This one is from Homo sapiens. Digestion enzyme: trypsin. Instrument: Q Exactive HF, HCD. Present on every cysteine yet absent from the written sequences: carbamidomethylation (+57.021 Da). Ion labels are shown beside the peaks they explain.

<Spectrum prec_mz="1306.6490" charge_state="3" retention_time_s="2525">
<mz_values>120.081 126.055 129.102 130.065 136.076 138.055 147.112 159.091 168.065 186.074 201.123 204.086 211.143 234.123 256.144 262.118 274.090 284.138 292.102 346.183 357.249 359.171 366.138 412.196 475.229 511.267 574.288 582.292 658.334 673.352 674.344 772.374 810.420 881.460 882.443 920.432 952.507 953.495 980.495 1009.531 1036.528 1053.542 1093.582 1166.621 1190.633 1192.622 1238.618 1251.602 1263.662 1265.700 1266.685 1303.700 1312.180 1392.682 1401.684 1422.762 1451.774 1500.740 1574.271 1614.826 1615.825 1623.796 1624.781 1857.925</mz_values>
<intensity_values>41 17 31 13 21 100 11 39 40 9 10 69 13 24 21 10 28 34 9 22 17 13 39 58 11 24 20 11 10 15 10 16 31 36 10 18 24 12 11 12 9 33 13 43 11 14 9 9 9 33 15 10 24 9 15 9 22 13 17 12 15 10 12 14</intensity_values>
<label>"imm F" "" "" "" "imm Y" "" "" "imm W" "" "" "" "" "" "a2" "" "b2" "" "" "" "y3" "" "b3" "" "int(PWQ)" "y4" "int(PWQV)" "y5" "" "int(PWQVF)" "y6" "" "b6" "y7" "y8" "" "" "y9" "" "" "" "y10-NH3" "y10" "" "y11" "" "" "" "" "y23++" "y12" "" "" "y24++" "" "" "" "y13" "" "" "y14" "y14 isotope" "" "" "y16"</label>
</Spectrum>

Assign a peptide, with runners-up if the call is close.
NFPWQVFFDNPWAGGALINEYWVLTAAHVVEGNR
Probability correct: 99%
Competing matches: -

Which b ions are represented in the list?
b2, b3 and b6.

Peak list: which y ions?
y3, y4, y5, y6, y7, y8, y9, y10, y11, y12, y13, y14, y16, y23 and y24.